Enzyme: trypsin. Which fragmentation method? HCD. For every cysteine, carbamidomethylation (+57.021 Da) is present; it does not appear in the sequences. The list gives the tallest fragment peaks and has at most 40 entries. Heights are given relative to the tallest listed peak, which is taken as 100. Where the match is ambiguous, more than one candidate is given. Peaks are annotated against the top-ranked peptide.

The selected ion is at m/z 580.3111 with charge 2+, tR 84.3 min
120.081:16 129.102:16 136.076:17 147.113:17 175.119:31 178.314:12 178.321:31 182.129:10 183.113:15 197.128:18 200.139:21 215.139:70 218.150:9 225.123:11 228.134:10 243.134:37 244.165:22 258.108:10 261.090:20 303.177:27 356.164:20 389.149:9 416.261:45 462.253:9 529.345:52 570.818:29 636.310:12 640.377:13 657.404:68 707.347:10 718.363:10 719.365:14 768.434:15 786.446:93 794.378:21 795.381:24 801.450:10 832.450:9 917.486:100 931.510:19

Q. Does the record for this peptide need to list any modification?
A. No.

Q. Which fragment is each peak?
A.
| m/z | ion |
|---|---|
| 175.12 | y1 +R |
| 303.18 | y2 +Q |
| 416.26 | y3 +L |
| 529.35 | y4 +L |
| 657.40 | y5 +Q |
| 786.45 | y6 +E |
| 917.49 | y7 +M |
| 243.13 | b2 +EL |
| 640.38 | y5-NH3 |
| 768.43 | y6-H2O |
| 225.12 | b2-H2O |
| 356.16 | b3-H2O |
| 215.14 | a2 |
| 258.11 | int EQ |
| 261.09 | int ME |
| 389.15 | int MEQ |

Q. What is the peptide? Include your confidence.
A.
#1 ELMEQLLQR	confident, 99%